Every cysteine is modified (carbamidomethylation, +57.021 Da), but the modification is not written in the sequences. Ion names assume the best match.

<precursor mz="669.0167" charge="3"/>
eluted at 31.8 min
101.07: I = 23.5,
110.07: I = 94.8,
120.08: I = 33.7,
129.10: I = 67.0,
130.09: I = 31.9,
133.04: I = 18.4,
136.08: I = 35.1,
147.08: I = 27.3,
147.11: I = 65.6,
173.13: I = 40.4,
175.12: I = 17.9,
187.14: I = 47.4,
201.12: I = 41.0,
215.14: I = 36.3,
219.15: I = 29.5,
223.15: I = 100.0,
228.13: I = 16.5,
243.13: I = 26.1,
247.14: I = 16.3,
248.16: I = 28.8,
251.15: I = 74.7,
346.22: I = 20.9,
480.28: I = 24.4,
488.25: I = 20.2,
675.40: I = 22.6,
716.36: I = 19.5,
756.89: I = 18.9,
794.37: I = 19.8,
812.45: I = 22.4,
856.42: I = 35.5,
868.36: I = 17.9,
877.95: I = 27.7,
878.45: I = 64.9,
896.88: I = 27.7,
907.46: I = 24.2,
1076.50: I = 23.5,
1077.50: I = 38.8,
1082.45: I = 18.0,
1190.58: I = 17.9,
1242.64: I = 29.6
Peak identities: none made
ID: unidentified
Measured neutral mass: 2004.028 Da

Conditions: This sample is of Actinia fragacea origin. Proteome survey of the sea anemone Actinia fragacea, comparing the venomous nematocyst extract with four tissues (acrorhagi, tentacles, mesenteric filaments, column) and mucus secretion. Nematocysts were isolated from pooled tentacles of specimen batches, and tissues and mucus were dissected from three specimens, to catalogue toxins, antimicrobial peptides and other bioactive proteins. Sample details: material: nematocysts; extract: SDT buffer protein extract, trypsin digest. Protease: trypsin. MS used: Q Exactive HF.